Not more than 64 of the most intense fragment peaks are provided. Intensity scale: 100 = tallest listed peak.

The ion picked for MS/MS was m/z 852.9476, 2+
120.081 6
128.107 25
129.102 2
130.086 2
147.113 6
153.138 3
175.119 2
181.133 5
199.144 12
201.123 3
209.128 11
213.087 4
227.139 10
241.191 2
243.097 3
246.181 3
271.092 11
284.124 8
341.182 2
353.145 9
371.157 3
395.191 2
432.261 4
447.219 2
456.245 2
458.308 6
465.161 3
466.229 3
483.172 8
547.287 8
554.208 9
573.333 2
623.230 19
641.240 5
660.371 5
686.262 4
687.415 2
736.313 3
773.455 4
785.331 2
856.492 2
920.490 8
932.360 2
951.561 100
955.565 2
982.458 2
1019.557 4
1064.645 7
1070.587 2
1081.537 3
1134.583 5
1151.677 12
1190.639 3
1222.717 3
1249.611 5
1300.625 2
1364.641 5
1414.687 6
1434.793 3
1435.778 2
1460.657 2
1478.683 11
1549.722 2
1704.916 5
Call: (+26)-EDPDASLPPAIDGLLR (prob. 0.90)
Modifications: an acetaldehyde adduct on the N-terminus
Calculated mass: 1703.8730 Da
Precursor mass error: +4.5 ppm
Bonds covered: 8 of 15
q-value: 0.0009
Precursor neutral mass: 1703.881 Da
Order taken from the database: E1-D2, P3-D4, P8-I11, G13-L15
Fragment matches: 175.119 -> y1, 458.308 -> y4, 573.333 -> y5, 951.561 -> y9, 1064.645 -> y10, 1151.677 -> y11, 1222.717 -> y12, 1434.793 -> y14, 271.092 -> b2, 483.172 -> b4, 554.208 -> b5, 641.240 -> b6, 660.371 -> y13-H2O²⁺, 465.161 -> b4-H2O, 623.230 -> b6-H2O, 736.313 -> b7-H2O, 243.097 -> a2, 201.123 -> internal SL, 213.087 -> internal DP, 284.124 -> internal PDA, 371.157 -> internal PDAS

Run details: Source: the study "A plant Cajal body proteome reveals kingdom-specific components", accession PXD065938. The biological source of the sample is Nicotiana benthamiana. Conditions of this sample: material: leaf nuclear fractions and isolated Cajal bodies; extract: fluorescence-activated sorted nuclei and particles, crosslink reversed; method: label-free, Orbitrap Exploris 480, top20 HCD; pooled peak list. The sample was digested using trypsin. Charge deconvolution was applied to those fragments whose charge was readable.